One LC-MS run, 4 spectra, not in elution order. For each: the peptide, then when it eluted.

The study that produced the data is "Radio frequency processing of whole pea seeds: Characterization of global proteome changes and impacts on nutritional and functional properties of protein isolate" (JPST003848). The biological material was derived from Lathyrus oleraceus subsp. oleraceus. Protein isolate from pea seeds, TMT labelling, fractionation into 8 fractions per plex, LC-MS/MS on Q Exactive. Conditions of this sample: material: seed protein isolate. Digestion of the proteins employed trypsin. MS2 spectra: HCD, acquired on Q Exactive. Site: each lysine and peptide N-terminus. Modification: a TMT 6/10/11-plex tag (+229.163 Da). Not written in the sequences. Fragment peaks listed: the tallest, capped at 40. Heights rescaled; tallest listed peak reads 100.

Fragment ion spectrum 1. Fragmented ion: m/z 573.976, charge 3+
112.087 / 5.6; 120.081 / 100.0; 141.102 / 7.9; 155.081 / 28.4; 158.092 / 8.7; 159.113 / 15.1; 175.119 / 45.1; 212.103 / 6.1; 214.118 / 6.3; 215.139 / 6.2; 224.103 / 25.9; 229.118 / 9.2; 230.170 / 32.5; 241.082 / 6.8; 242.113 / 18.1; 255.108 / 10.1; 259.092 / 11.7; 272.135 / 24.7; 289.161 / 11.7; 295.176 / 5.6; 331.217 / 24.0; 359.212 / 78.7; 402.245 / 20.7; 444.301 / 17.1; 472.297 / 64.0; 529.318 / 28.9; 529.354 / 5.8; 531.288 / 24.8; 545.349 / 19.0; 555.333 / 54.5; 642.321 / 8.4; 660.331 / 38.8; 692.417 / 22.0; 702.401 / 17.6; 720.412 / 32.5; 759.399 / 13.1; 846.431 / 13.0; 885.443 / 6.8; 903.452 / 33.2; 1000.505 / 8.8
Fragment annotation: 112.087 (immonium R-NH3); 120.081 (immonium F); 155.081 (PG internal); 158.092 (y(1)-NH3); 175.119 (y(1)); 215.139 (LT internal); 224.103 (PGS-H2O internal); 229.118 (VQ(+0.98) internal); 230.170 (tag ion); 241.082 (Q(+0.98)E-H2O internal); 242.113 (PGS internal); 259.092 (Q(+0.98)E internal); 272.135 (y(2)-NH3); 289.161 (y(2)); 331.217 (a(1)); 359.212 (b(1)); 402.245 (y(3)); 444.301 (a(2)); 472.297 (b(2)); 531.288 (y(4)); 545.349 (a(3)); 555.333 (b(3)-H2O); 642.321 (y(5)-H2O); 660.331 (y(5)); 692.417 (a(4)); 702.401 (b(4)-H2O); 720.412 (b(4)); 759.399 (y(6)); 846.431 (y(7)); 885.443 (y(8)-H2O); 903.452 (y(8)); 1000.505 (y(9))
Sequence: ELTFPGSVQ(+0.98)EINR
Probability: 99%
RT: 59.9 min

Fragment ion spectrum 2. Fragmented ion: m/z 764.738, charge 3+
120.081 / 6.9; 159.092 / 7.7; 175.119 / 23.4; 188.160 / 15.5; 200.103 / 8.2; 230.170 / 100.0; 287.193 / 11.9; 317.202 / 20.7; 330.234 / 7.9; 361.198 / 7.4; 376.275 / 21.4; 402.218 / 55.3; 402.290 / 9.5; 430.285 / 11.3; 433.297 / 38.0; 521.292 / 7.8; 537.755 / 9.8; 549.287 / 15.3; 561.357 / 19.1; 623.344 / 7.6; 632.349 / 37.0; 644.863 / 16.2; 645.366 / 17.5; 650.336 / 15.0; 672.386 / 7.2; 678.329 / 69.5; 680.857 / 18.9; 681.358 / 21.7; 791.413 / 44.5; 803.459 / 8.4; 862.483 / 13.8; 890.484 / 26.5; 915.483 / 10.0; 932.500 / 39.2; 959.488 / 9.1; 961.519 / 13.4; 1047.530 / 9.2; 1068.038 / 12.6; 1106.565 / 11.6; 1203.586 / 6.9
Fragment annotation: 120.081 (immonium F); 200.103 (AQ internal); 230.170 (tag ion); 287.193 (b(1)); 376.275 (y(1)); 402.218 (b(2)); 433.297 (y(2)); 521.292 (a(3)); 549.287 (b(3)); 561.357 (y(3)); 623.344 (b(9)++); 650.336 (a(4)); 672.386 (y(4)-NH3); 678.329 (b(4)); 680.857 (b(10)++); 681.358 (b(10)++ 13C); 791.413 (b(5)); 803.459 (y(5)); 862.483 (a(6)); 890.484 (b(6)); 932.500 (y(6)); 961.519 (b(7)); 1047.530 (y(7))
Sequence: GDFELVAQRN(+0.98)ENQQGK
Probability: 99%
RT: 44.8 min

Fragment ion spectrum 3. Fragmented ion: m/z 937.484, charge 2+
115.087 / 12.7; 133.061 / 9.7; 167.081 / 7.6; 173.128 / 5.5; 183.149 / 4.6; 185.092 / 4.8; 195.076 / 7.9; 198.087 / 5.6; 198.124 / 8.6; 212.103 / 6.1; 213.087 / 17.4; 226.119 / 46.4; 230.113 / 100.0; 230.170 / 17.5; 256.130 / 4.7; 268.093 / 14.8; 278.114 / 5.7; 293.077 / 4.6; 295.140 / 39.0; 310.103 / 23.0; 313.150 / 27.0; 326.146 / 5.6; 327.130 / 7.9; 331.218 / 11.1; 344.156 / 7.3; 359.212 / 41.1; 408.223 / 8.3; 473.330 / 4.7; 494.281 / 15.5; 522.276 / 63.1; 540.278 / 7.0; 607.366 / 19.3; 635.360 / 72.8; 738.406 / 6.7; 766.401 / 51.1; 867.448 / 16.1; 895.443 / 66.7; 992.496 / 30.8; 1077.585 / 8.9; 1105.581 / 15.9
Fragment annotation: 133.061 (y(1)); 198.124 (PQ-CO internal); 212.103 (y(2)-H2O); 213.087 (y(2)-NH3); 226.119 (PQ internal); 230.113 (y(2)); 230.170 (tag ion); 295.140 (PQS-H2O internal); 313.150 (PQS internal); 326.146 (y(3)-H2O); 327.130 (y(3)-NH3); 331.218 (a(1)); 344.156 (y(3)); 359.212 (b(1)); 494.281 (a(2)); 522.276 (b(2)); 540.278 (PQSIN internal); 607.366 (a(3)); 635.360 (b(3)); 738.406 (a(4)); 766.401 (b(4)); 867.448 (a(5)); 895.443 (b(5)); 992.496 (b(6)); 1077.585 (a(7)); 1105.581 (b(7))
Sequence: EYLMEPLPQSINPN
Probability: 99%
RT: 74.8 min

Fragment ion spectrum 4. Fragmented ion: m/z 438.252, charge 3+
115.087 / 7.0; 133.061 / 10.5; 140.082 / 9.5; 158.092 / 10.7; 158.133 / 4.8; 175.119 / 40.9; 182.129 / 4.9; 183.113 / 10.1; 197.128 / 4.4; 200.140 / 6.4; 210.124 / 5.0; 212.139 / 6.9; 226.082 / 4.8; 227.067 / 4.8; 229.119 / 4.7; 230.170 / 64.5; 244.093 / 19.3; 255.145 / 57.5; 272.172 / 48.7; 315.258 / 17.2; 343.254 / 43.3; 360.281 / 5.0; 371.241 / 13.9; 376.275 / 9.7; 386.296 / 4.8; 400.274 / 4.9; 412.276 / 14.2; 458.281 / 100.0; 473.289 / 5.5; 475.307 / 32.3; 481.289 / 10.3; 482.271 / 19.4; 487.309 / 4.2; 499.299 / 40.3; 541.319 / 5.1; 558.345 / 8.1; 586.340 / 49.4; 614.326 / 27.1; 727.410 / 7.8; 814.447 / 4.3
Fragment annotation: 158.092 (y(1)-NH3); 175.119 (y(1)); 197.128 (VP internal); 229.119 (LD internal); 230.170 (tag ion); 244.093 (N(+0.98)Q internal); 255.145 (y(2)-NH3); 272.172 (y(2)); 315.258 (a(1)); 343.254 (b(1)); 371.241 (y(3)); 458.281 (b(2)); 481.289 (y(4)-H2O); 482.271 (y(4)-NH3); 499.299 (y(4)); 558.345 (a(3)); 586.340 (b(3)); 614.326 (y(5)); 727.410 (y(6)); 814.447 (b(5))
Sequence: LN(+0.98)QLDQVPR
Probability: 99%
RT: 47.7 min